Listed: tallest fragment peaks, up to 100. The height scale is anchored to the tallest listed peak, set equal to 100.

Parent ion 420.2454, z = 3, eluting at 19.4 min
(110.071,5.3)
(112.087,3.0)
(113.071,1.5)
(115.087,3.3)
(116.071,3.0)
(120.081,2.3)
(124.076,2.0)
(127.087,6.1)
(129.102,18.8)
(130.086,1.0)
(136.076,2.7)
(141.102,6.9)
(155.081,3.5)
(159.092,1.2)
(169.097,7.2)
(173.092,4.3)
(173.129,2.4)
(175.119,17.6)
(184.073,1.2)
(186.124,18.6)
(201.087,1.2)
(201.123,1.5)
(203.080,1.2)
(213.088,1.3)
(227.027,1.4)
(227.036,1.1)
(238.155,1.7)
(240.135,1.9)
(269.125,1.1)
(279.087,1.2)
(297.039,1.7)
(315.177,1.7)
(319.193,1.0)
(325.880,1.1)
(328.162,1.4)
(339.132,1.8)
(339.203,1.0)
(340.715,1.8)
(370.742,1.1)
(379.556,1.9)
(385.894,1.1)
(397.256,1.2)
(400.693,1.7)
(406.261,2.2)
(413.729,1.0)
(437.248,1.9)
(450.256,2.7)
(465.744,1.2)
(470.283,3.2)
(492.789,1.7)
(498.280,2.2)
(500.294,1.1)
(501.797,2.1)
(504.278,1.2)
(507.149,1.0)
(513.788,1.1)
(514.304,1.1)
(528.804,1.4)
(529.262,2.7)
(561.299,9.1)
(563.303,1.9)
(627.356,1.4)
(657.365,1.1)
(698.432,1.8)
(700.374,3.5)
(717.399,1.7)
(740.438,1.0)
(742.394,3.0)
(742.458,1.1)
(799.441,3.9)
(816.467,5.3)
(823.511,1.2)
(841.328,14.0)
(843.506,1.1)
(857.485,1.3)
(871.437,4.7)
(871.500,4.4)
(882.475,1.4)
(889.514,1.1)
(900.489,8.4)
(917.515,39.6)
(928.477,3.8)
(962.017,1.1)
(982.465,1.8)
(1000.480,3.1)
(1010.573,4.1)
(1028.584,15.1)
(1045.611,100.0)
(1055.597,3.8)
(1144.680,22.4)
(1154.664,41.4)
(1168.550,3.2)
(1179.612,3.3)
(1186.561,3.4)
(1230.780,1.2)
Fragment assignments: [(175.119, "y1 +R"), (504.278, "y4 +SLE"), (561.299, "y5 +G"), (717.399, "y6 +R"), (816.467, "y7 +V"), (917.515, "y8 +T"), (1045.611, "y9 +K"), (1144.680, "y10 +V"), (698.432, "b6"), (700.374, "y6-17"), (799.441, "y7-17"), (900.489, "y8-17"), (450.256, "y8-18^2+"), (1028.584, "y9-17"), (514.304, "y9-18^2+"), (340.715, "b6-18^2+"), (186.124, "a2"), (173.129, "internal TV-28"), (201.123, "internal TV"), (112.087, "R-17 immonium")]
Likeliest peptide: NVKTVRGSLER, 99%
PTMs: none
Monoisotopic mass: 1257.7153 Da
Explained intensity: 53%
Cleavages seen: 8 of 10
Taxon: Homo sapiens
Measured neutral mass: 1257.714 Da
Order not fixed by the main ion series: S8-E10

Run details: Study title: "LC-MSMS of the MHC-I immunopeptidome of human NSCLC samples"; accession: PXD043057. In terms of species, the sample is from Homo sapiens. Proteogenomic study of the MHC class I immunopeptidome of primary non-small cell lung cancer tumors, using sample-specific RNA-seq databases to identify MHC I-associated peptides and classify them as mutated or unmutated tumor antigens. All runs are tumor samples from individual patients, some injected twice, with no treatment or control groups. Conditions of this sample: material: lung tumor tissue; clinical group: non-small cell lung carcinoma; extract: MHC class I immunoprecipitation (W6/32), eluted peptides. The workflow contained no protease digestion step. Instrument | orbitrap.